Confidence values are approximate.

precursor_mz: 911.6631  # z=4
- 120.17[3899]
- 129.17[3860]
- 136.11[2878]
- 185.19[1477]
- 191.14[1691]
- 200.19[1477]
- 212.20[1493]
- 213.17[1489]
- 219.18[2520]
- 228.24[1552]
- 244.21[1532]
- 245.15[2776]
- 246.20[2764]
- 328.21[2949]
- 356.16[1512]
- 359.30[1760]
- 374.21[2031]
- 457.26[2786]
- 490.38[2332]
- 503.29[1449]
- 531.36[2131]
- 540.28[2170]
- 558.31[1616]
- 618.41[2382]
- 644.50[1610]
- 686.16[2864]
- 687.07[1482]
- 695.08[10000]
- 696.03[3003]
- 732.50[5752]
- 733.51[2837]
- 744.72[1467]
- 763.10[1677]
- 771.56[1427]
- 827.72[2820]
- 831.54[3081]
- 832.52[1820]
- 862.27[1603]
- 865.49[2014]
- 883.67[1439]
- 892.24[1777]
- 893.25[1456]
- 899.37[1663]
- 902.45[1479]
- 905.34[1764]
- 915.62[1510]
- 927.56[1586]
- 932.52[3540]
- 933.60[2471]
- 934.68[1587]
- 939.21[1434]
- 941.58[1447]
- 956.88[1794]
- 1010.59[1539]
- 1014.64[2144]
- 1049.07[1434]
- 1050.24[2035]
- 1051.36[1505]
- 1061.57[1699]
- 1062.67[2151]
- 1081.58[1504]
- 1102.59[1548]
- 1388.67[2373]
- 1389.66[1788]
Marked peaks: F immonium 120.17 | a2 191.14 | b2 219.18 | y2-H2O 228.24 | y2 246.20 | y3 359.30 | y4 490.38 | b5 531.36 | y5 618.41 | b6 644.50 | y12++ 695.08 | y6 732.50 | y6 13C 733.51 | y7 831.54 | y7 13C 832.52 | b15-H2O++ 883.67 | y8 932.52 | y8 13C 933.60 | b16++ 956.88 | b17++ 1014.64 | y9 1061.57 | y12 1388.67 | y12 13C 1389.66
Candidates, best first:
* AFLQAILEHEEQ(deam)DEEEDEVPDDETVNQMIAR [uncertain, 60%]
* AFLQAILEHEEQDEEEDEVPDDETVNQMIAR as its M+1 isotope [outside chance, 10%]
* AFLQAILEHEEQDEEEDEVPDDETVN(deam)QMIAR [outside chance, 5%]

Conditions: The analysed material came from Homo sapiens. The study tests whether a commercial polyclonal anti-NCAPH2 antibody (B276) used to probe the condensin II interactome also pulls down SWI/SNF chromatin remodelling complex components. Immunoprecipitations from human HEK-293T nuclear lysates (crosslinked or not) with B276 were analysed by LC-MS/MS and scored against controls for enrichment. Sample conditions: extract: on-bead tryptic digest of immunoprecipitate; method: Orbitrap Fusion. The digest was prepared with trypsin. Ion dissociation was performed by HCD. Fragment masses are of low resolution, good to about 0.5 m/z.